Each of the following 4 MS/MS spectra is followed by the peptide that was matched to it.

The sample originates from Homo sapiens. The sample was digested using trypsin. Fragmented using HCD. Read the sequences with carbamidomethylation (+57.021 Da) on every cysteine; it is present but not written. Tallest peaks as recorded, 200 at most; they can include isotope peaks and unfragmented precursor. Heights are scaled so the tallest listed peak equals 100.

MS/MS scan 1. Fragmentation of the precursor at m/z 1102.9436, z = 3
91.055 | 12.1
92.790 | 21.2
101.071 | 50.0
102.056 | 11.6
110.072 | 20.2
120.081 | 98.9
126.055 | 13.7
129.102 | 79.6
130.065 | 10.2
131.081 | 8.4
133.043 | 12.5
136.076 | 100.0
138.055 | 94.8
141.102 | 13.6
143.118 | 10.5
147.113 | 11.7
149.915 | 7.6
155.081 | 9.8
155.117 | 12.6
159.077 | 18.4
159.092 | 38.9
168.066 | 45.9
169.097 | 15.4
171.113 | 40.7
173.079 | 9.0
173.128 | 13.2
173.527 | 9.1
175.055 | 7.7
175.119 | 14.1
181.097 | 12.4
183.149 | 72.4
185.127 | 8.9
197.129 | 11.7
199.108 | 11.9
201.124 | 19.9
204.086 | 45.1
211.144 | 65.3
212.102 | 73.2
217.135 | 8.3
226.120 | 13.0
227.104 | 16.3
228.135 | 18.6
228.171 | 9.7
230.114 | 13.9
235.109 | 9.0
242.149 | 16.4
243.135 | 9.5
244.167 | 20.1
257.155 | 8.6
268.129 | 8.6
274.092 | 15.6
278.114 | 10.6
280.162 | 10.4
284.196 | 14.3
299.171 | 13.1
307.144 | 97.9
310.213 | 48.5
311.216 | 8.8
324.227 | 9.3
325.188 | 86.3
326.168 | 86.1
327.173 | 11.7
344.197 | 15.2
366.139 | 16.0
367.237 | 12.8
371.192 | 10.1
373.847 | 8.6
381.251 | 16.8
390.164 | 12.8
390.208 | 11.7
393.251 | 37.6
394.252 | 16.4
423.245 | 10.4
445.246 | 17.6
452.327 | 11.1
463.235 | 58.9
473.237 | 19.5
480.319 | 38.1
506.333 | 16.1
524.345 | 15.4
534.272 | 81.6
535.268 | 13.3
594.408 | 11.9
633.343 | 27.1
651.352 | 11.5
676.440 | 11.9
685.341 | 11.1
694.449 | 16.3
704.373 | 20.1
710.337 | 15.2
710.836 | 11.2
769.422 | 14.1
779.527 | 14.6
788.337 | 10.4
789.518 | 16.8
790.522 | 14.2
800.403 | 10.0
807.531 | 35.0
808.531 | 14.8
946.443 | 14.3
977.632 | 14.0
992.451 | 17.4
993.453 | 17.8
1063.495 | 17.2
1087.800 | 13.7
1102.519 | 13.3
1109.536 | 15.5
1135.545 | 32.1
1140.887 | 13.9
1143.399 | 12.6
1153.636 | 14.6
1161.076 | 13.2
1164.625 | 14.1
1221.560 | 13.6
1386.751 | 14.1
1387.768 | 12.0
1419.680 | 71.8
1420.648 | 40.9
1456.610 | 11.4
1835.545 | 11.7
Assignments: 120.08 -> imm. F, 307.14 -> y2, 325.19 -> int. LPN, 326.17 -> int. PID, 534.27 -> y5, 129.10 -> y1-18, 212.10 -> int. SAA-18, 1419.68 -> y14, 463.24 -> y4, 101.07 -> imm. Q, 310.21 -> int. PLV, 171.11 -> b2, 807.53 -> b8, 633.34 -> y6, 704.37 -> y7, 473.24 -> int. PIDF, 228.14 -> int. VAG, 993.45 -> y9 13C, 992.45 -> y9, 1063.50 -> y10, 381.25 -> b4, 789.52 -> b8-18, 242.15 -> int. AVA, 694.45 -> b7, 524.35 -> int. PLVTI, 710.34 -> y14^2, 808.53 -> b8 13C, 284.20 -> b3, 946.44 -> y18^2, 790.52 -> b8-18 13C, 977.63 -> b10, 230.11 -> int. SAA, 1221.56 -> y12, 299.17 -> int. QAV, 133.04 -> imm. C(cam), 676.44 -> b7-18, 327.17 -> int. PID 13C, 147.11 -> y1, 710.84 -> y14^2 13C, 143.12 -> a2, 324.23 -> int. LLP, 311.22 -> int. PLV 13C
Likeliest peptide: GLLPLVTILGLPNLPIDFPTSAACQAVAGVCK as its M+1 isotope, probability 85% / something unlisted, probability 15%
Bond coverage: 17 of 31

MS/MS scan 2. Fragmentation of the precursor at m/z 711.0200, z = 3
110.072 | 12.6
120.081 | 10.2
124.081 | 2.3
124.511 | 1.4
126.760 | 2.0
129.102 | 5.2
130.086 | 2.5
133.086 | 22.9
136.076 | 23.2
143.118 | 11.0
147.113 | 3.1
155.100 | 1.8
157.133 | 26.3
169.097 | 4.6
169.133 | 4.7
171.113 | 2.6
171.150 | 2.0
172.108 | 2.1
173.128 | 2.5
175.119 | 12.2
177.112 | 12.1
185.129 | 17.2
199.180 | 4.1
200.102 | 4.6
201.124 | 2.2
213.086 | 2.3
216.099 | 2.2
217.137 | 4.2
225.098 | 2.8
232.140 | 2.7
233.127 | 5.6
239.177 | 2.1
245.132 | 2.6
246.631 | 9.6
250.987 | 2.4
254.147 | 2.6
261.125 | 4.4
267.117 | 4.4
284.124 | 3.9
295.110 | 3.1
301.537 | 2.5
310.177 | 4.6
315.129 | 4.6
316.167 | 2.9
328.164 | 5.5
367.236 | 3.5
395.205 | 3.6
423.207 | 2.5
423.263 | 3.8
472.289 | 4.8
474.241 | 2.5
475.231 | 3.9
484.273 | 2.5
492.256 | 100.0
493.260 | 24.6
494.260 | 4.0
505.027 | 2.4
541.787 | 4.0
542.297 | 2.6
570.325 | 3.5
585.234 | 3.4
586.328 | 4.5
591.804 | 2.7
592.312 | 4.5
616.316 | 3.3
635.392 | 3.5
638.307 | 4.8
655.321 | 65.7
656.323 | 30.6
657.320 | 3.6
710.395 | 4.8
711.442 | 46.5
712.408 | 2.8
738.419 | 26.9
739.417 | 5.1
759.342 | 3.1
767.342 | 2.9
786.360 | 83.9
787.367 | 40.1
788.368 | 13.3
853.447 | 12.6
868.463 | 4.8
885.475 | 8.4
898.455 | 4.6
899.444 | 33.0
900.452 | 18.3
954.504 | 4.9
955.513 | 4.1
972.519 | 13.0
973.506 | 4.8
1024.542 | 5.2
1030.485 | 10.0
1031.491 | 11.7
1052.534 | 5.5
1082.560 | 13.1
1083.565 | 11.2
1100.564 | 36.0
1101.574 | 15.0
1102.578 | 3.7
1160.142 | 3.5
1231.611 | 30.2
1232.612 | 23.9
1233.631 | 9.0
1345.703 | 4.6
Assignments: 492.26 -> y4, 786.36 -> y6, 655.32 -> y5, 787.37 -> y6 13C, 1100.56 -> b10, 899.44 -> y7, 656.32 -> y5 13C, 1231.61 -> b11, 157.13 -> a2, 493.26 -> y4 13C, 1232.61 -> b11 13C, 136.08 -> imm. Y, 900.45 -> y7 13C, 185.13 -> b2, 1101.57 -> b10 13C, 788.37 -> y6 13C2, 1082.56 -> b10-18, 972.52 -> b9, 110.07 -> imm. H, 175.12 -> y1, 1031.49 -> y8 13C, 1083.57 -> b10-18 13C, 1030.49 -> y8, 246.63 -> y4^2, 885.48 -> b8, 233.13 -> int. YP-28, 328.16 -> y5^2, 954.50 -> b9-18, 267.12 -> int. MY-28, 261.13 -> int. YP, 217.14 -> int. ML-28, 955.51 -> b9-18 13C, 541.79 -> b10-18^2, 494.26 -> y4 13C2, 475.23 -> y4-17, 1102.58 -> b10 13C2, 657.32 -> y5 13C2, 395.21 -> y3, 367.24 -> b4-18, 635.39 -> b6, 616.32 -> b11^2, 295.11 -> int. MY, 225.10 -> int. HS, 232.14 -> y2, 245.13 -> int. ML, 173.13 -> int. IS-28, 201.12 -> int. IS, 216.10 -> int. SQ
Likeliest peptide: ALISIHSYSQMLMYPYGR as its M+1 isotope, probability 90%
Bond coverage: 12 of 17

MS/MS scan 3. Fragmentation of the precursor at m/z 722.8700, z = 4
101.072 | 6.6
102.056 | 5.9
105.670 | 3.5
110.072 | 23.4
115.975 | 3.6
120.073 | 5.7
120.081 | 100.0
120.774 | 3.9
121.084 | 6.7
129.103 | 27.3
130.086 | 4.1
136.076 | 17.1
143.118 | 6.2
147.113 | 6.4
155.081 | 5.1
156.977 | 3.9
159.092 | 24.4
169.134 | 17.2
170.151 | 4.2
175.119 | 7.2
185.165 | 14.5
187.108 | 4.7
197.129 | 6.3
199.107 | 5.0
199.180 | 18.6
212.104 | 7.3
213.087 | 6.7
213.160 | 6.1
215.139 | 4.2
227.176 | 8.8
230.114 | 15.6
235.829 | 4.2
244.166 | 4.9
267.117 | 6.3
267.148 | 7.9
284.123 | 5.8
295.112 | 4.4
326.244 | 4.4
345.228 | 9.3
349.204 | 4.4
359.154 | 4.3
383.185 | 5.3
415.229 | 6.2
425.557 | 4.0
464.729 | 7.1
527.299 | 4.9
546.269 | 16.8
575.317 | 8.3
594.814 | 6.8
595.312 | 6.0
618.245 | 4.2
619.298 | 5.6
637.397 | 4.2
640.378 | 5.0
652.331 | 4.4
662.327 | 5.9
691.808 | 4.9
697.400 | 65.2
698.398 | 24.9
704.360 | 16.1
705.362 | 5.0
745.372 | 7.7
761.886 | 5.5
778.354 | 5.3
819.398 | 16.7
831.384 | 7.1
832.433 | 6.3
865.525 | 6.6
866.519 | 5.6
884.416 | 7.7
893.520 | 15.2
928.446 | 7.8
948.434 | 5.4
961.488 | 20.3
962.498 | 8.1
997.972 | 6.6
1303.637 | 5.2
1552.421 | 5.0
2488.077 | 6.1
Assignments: 120.08 -> imm. F, 697.40 -> b6, 698.40 -> b6 13C, 159.09 -> imm. W, 961.49 -> y8, 169.13 -> int. PV-28, 546.27 -> y13^3, 704.36 -> y6, 230.11 -> int. TQ, 893.52 -> b8, 345.23 -> y3, 575.32 -> y5, 962.50 -> y8 13C, 745.37 -> y12^2, 212.10 -> int. TQ-18, 175.12 -> y1, 594.81 -> y10^2, 121.08 -> imm. F 13C, 101.07 -> imm. Q, 865.53 -> a8, 997.97 -> y16^2, 197.13 -> int. PV, 595.31 -> y10^2 13C, 102.06 -> imm. E, 1303.64 -> y11, 155.08 -> int. GP, 640.38 -> b5, 705.36 -> y6 13C, 527.30 -> b4, 349.20 -> b6^2, 652.33 -> y11^2, 359.15 -> int. TQE
Likeliest peptide: LREQLGPVTQEFWDNLEKETEGLR as its M+1 isotope, probability 90%
Bond coverage: 13 of 23

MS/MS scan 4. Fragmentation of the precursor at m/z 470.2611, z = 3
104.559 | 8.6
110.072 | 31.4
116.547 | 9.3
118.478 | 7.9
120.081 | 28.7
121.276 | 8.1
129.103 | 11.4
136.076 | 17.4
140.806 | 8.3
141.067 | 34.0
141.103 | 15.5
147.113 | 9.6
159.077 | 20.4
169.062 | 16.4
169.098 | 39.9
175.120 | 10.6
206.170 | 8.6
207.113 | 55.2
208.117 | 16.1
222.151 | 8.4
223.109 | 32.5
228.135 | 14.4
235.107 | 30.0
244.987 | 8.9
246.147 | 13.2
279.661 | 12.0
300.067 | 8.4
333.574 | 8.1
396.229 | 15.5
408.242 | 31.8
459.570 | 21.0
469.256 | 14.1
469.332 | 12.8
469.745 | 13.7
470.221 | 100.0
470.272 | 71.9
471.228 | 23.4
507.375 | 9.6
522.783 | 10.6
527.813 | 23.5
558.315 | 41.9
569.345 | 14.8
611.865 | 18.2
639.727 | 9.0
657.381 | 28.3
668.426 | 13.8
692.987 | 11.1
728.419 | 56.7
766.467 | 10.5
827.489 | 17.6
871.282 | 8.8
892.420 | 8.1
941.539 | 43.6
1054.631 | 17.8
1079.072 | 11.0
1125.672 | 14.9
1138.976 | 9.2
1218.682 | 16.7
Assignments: 728.42 -> y6, 941.54 -> y8, 558.32 -> y4, 169.10 -> int. PA, 408.24 -> y11^3, 110.07 -> imm. H, 120.08 -> imm. F, 657.38 -> y5, 527.81 -> y9^2, 159.08 -> a2, 611.87 -> y11^2, 1054.63 -> y9, 827.49 -> y7, 169.06 -> b2-18, 141.10 -> int. PA-28, 1125.67 -> y10, 228.14 -> int. IN, 279.66 -> y4^2, 175.12 -> y1
Likeliest peptide: (ac)-GSPAINVAVHVFR, probability 99%
Bond coverage: 9 of 12